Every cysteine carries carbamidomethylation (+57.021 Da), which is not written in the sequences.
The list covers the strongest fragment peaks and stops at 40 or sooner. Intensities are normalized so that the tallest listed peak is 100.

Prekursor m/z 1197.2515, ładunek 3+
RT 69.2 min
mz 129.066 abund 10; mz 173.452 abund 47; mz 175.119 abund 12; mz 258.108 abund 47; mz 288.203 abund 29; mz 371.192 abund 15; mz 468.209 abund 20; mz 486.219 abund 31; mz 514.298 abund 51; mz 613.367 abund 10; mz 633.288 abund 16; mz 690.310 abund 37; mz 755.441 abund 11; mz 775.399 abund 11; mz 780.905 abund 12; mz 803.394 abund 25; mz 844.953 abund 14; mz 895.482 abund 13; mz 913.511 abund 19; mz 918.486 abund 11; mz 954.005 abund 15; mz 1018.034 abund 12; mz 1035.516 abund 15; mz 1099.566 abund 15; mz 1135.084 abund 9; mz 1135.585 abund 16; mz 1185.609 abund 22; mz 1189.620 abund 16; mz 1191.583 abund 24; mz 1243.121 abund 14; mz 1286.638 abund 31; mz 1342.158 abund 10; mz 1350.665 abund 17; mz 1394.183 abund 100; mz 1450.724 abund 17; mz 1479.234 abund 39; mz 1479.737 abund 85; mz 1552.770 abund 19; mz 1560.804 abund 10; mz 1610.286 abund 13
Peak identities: y1 +R (175.119), y2 +L (288.203), y4 +PE (514.298), y5 +V (613.367), y7 +AA (755.441), y9 +GT (913.511), y11 +FE (1189.620), y15 (1560.804), y15^2 (780.905), y16^2 +K (844.953), y17^2 +F (918.486), y18^2 +A (954.005), y19^2 +Q (1018.034), y20^2 +Y (1099.566), y21^2 +A (1135.084), y22^2 +T (1185.609), y23^2 +D (1243.121), y24^2 +S (1286.638), y25^2 +Q (1350.665), y26^2 +S (1394.183), y27^2 +I (1450.724), y28^2 +G (1479.234), y29^2 +F (1552.770), y30^2 +D (1610.286), b2 +AG (129.066), b3 +E (258.108), b4 +L (371.192), b5 +D (486.219), b6 +F (633.288), b7 +G (690.310), b8 +I (803.394), y25-NH3^2 (1342.158), b5-H2O (468.209), a8 (775.399), parent-NH3^3 (1191.583), y21^2 M+1 (1135.585), y28^2 M+1 (1479.737)
Candidates:
#1 AGELDFGISQSDTAYQAFKGEGKFEGTAAVPELR (0.99)
Calculated mass: 3588.7373 Da
Precursor error: -1.3 ppm
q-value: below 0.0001
Order taken from the database: A1-G2, G20-K23, F24-E25, G26-T27, P31-E32

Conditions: The study covers Sulfurospirillum multivorans and Sulfurospirillum cavolei NBRC 109482. Experimental condition: material: cells; extract: crude extract, short SDS gel cleanup. The protease here was trypsin. Measured on Orbitrap Fusion (HCD).